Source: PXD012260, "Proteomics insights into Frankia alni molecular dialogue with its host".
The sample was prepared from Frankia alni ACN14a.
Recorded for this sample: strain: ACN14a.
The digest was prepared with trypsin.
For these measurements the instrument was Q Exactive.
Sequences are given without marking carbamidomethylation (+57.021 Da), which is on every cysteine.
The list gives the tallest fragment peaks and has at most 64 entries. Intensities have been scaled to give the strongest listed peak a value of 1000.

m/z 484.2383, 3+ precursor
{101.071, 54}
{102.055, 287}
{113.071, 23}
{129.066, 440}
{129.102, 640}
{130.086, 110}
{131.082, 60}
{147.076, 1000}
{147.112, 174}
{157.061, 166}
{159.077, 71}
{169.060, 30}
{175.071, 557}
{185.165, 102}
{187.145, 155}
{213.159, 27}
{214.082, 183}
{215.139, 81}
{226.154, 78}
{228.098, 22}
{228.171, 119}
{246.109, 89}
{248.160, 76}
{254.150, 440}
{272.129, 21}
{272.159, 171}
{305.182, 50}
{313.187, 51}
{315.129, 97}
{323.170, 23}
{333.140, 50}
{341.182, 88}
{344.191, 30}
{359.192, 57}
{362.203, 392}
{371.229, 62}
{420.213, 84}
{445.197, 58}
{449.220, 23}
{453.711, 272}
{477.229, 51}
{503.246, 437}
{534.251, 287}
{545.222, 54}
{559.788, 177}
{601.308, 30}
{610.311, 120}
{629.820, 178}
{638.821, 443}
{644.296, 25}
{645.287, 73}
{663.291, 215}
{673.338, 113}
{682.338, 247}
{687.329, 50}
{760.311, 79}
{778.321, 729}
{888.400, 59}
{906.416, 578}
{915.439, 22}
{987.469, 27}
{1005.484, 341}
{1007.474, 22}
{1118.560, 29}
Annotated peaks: 147.112 y1 | 248.160 y2 | 305.182 y3 | 362.203 y4 | 477.229 y5 | 534.251 y6 | 663.291 y7 | 778.321 y8 | 906.416 y9 | 453.711 y9^2 | 1005.484 y10 | 503.246 y10^2 | 1118.560 y11 | 559.788 y11^2 | 610.311 y12^2 | 638.821 y13^2 | 682.338 y14^2 | 175.071 b2 | 333.140 b4 | 129.102 y1-H2O | 130.086 y1-NH3 | 344.191 y4-H2O | 645.287 y7-H2O | 760.311 y8-H2O | 888.400 y9-H2O | 445.197 y9-NH3^2 | 987.469 y10-H2O | 601.308 y12-H2O^2 | 629.820 y13-H2O^2 | 673.338 y14-H2O^2 | 157.061 b2-H2O | 214.082 b3-H2O | 315.129 b4-H2O | 147.076 a2 | 131.082 internal GT-CO | 159.077 internal GT | 185.165 internal IV-CO | 187.145 internal TI-CO | 213.159 internal IV | 215.139 internal TI | 228.098 internal SGT-H2O | 228.171 internal VK | 246.109 internal SGT | 254.150 internal GTI-H2O | 272.159 internal GTI | 359.192 internal SGTI | 371.229 internal GTIV | 102.055 E immonium
Peptide matches:
  SSGTIVKDEGDGGTK (0.99)
Modified residues: none; Elemental formula: C58H99N17O26; Calculated monoisotopic mass: 1449.6947 Da; Share of listed intensity explained: 90%; Backbone bonds with an ion: 14 of 14; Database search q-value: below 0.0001; Protein match: Electron transfer flavoprotein subunit beta (fixA, Q0RDG6); Location: 236-250; Species: Frankia alni; Order not fixed by the main ion series: none